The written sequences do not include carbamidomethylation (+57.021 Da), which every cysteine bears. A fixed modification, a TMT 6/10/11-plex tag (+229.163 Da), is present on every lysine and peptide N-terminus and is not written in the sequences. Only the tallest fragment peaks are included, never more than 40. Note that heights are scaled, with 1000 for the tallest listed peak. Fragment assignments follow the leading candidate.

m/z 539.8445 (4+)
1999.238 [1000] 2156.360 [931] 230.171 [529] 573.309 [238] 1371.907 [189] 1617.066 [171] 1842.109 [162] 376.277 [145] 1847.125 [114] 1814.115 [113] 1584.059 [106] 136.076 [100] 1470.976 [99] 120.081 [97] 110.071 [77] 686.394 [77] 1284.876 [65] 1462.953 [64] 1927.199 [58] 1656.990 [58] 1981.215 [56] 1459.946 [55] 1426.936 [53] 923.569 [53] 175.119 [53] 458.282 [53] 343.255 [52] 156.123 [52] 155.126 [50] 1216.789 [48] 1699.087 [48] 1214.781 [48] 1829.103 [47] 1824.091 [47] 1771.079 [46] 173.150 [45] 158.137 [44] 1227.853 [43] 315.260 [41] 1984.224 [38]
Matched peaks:
110.071  imm(H)
230.171  whole tag
315.260  a1
343.255  b1
376.277  y1
458.282  b2
573.309  b3
686.394  b4
1227.853  y4
1284.876  y5
1371.907  y6
1470.976  y7
1584.059  y8
1699.087  y9
1814.115  y10
2156.360  p
Suggested sequence: IDDIVSGHKKK (99%)
PTMs: only the fixed ones; Mass error: -0.5 ppm; Share of listed intensity explained: 52%; Bonds covered: 8 of 10; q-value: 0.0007; Protein match: T-complex protein 1 subunit gamma (CCT3, P49368); Protein's organism: Homo sapiens; Neutral mass: 2155.349 Da; Stretches of unproven order: H8-K10

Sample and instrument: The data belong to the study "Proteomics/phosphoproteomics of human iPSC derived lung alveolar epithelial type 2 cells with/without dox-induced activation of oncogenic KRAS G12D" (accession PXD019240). The sample derives from Homo sapiens. The sample: strain: iPSC line with NKX2-1 GFP and SFTPC tdTomato reporters; material: iPSC-derived alveolar epithelial type 2 cells; genotype: doxycycline-inducible KRAS G12D in AAVS1; extract: whole proteome; tmt mix: doxycycline vs vehicle. enzyme=trypsin. Spectrometer: Q Exactive HF-X. Note that fragments of known charge are reported as if singly charged.